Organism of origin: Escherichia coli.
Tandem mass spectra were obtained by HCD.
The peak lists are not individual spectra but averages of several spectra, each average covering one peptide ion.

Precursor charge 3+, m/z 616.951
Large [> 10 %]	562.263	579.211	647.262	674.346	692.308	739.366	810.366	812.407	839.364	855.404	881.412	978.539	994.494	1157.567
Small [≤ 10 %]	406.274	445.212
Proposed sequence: YDAN[+0.9840]NIYLAANYGETR
Estimated probability: 0.50
Could also be: YDANN[+0.9840]IYLAANYGETR, probability 0.40
The peaks do not settle the modification site.
Matched peaks for the first candidate: 739.366 y6, 810.366 y7 +A, 881.412 y8 +A, 994.494 y9 +L, 1157.567 y10 +Y, 579.211 b5, 692.308 b6 +I, 445.212 y4-NH3